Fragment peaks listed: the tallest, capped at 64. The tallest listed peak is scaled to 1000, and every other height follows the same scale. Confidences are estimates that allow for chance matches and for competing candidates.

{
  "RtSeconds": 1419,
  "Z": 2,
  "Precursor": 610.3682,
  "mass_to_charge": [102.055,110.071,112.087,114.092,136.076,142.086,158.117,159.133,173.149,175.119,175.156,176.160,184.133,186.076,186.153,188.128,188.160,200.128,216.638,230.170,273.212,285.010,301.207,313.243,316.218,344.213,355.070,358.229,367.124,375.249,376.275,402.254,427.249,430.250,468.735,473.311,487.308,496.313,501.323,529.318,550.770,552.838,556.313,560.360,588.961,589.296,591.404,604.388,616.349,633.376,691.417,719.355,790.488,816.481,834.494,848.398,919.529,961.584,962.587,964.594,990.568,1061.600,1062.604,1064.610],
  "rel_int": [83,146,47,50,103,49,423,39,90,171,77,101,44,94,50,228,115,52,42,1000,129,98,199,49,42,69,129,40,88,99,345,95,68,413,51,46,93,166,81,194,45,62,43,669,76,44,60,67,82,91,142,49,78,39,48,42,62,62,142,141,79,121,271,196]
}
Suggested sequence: not identified

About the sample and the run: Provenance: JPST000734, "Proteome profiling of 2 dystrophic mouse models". The biological source of the sample is Mus musculus. Sample details: strain: C57BL/6 background; material: tibialis anterior muscle; health: mixed: healthy and Duchenne muscular dystrophy models; multiplexed genotypes: wild type, mdx, mdx52 (3 mice each); fraction: IEF fraction 51. enzyme=trypsin. Fragmentation was carried out by HCD, with Q Exactive as the instrument.